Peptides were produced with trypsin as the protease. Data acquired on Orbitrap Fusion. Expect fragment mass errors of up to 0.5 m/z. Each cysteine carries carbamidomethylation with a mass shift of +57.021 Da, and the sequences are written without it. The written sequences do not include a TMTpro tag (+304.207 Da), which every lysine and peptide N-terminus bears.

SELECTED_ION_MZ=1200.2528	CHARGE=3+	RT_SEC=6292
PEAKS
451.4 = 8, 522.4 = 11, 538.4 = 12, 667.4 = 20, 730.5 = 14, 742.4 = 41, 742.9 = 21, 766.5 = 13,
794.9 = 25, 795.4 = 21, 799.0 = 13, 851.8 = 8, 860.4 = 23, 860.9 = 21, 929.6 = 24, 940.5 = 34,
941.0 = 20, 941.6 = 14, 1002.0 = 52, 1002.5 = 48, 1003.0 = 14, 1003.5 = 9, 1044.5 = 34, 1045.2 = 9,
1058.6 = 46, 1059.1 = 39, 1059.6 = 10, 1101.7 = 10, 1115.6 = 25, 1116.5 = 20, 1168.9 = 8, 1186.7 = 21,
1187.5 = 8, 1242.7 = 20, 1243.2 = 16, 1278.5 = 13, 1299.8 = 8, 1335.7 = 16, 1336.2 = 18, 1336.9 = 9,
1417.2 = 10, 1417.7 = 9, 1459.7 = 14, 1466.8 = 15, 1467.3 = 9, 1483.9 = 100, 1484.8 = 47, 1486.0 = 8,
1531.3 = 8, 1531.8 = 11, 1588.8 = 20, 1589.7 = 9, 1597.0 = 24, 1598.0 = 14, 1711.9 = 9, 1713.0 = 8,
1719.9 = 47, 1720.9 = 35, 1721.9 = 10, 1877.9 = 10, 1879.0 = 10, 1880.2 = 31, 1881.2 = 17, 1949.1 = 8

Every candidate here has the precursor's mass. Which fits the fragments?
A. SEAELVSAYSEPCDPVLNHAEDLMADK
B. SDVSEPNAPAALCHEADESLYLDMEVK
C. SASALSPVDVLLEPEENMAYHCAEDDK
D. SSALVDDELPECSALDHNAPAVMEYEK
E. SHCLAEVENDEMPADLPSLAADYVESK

E

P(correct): 99%
Ions assigned: 451.4 = y1; 538.4 = y2; 667.4 = y3; 766.5 = y4; 929.6 = y5; 1044.5 = y6; 1115.6 = y7; 1186.7 = y8; 1299.8 = y9; 1483.9 = y11; 742.4 = y11++; 1597.0 = y12; 799.0 = y12++; 1711.9 = y13; 1880.2 = y15; 940.5 = y15++; 1101.7 = b7; 1459.7 = b10; 730.5 = b10++; 1588.8 = b11; 794.9 = b11++; 1719.9 = b12; 860.4 = b12++; 1002.0 = b15++; 1058.6 = b16++; 1242.7 = b20++; 1278.5 = b21++; 1335.7 = b22++; 1417.2 = b23++; 1466.8 = b24++; 1531.3 = b25++; 1168.9 = y8-H2O; 1116.5 = y7 13C; 1187.5 = y8 13C; 1484.8 = y11 13C; 1589.7 = b11 13C; 1598.0 = y12 13C; 1713.0 = y13 13C; 1720.9 = b12 13C; 1881.2 = y15 13C